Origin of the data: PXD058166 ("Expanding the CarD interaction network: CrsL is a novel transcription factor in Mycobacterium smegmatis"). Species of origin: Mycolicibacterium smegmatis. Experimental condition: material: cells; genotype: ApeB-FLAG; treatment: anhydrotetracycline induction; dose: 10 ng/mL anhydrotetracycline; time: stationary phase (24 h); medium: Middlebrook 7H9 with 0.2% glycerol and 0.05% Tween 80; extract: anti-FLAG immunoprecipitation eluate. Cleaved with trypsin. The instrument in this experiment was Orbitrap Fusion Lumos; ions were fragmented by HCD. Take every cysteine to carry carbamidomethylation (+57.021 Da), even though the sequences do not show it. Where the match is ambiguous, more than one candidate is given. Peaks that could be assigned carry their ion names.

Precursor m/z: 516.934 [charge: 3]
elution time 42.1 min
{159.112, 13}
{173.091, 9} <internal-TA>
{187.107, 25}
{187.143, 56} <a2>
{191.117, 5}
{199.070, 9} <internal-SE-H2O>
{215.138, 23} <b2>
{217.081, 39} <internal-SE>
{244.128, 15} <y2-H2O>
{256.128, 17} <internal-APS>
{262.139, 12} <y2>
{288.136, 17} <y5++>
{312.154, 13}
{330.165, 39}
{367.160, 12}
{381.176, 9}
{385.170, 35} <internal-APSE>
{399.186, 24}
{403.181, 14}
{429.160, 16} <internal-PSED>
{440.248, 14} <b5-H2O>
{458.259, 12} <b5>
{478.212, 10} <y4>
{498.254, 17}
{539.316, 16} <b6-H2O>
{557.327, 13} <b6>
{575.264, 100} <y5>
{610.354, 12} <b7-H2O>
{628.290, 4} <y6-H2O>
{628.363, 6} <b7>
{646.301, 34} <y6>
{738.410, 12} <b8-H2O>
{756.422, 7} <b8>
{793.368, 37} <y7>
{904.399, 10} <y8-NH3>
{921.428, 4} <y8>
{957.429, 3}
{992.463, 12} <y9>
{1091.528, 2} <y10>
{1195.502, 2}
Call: TLTAAVAQFAPSEDK
Confidence: 0.99
Modifications: none; Molecular formula: C68H109N17O24; Calculated monoisotopic mass: 1547.7831 Da; Matched intensity: 76%; Bond coverage: 9 of 14; Order not shown by the fragments: T1-L2, T3-A5, S12-E13, D14-K15